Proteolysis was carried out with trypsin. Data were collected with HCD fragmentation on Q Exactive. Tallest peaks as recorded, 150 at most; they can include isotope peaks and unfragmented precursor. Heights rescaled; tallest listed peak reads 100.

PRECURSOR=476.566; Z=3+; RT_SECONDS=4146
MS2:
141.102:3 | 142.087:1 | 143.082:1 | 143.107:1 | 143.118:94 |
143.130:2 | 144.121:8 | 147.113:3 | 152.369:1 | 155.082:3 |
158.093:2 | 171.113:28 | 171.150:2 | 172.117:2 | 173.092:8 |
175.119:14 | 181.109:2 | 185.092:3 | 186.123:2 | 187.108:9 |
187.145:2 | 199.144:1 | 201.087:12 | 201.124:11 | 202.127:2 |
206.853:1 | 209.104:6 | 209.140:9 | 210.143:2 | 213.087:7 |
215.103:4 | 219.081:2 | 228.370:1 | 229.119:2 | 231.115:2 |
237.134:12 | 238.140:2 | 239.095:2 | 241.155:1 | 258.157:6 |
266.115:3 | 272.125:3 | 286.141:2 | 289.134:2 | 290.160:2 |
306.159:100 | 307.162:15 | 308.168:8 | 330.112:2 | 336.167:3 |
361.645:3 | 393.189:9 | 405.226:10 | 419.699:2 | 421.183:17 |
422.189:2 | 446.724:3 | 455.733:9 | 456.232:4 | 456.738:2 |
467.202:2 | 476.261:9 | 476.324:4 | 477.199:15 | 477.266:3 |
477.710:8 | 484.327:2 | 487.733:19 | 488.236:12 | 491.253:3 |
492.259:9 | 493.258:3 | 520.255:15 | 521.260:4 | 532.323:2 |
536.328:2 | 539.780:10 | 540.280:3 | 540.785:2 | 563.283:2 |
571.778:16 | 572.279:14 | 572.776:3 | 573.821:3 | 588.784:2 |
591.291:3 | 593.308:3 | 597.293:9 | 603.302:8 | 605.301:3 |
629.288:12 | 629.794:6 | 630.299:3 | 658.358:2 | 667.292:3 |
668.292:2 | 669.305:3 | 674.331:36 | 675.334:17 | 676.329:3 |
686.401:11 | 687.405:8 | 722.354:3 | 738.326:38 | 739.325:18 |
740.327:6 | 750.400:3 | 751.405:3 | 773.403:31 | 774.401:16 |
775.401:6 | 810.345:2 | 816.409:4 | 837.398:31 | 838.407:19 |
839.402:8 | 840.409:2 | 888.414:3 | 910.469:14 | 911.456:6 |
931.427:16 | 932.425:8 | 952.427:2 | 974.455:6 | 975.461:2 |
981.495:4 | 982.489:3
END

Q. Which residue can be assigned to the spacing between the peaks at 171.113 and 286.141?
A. A gap of 115.028 fits aspartate (D), residue mass 115.027.

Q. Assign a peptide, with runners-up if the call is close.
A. AVDPAHVAM[Oxidation]VDMR
Assignment confidence: 99%
Lower-ranked matches: n/a

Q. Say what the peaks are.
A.
  175.12 y_1
  306.16 y_2
  421.18 y_3
  520.26 y_4
  667.29 y_5
  738.33 y_6
  837.40 y_7
  974.46 y_8
  487.73 y_8++
  571.78 y_10++
  629.29 y_11++
  171.11 b_2
  286.14 b_3
  591.29 b_6
  158.09 y_1-NH3
  289.13 y_2-NH3
  674.33 y_6-CH4SO
  773.40 y_7-CH4SO
  455.73 y_8-CH4SO++
  981.50 y_9-CH4SO
  539.78 y_10-CH4SO++
  597.29 y_11-CH4SO++
  143.12 a_2
  181.11 internal AH-CO
  185.09 internal DP-CO
  187.11 internal VD-CO
  209.10 internal AH
  209.14 internal HV-CO
  213.09 internal DP
  215.10 internal VD
  219.08 internal AM[Oxidation]
  237.13 internal HV
  405.23 internal PAHV
  476.26 internal PAHVA
  144.12 a_2 M+1
  172.12 b_2 M+1
  210.14 internal HV-CO M+1
  238.14 internal HV M+1
  307.16 y_2 M+1
  422.19 y_3 M+1
  456.23 y_8-CH4SO++ M+1
  477.27 internal PAHVA M+1
  488.24 y_8++ M+1
  521.26 y_4 M+1
  540.28 y_10-CH4SO++ M+1
  540.79 y_10-CH4SO++ M+2
  572.28 y_10++ M+1
  572.78 y_10++ M+2
  629.79 y_11++ M+1
  630.30 y_11++ M+2
  668.29 y_5 M+1
  675.33 y_6-CH4SO M+1
  739.33 y_6 M+1
  740.33 y_6 M+2
  774.40 y_7-CH4SO M+1
  775.40 y_7-CH4SO M+2
  838.41 y_7 M+1
  975.46 y_8 M+1

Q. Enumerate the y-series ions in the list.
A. y1, y2, y3, y4, y5, y6, y7, y8, y10 and y11.

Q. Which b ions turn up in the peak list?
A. b2, b3 and b6.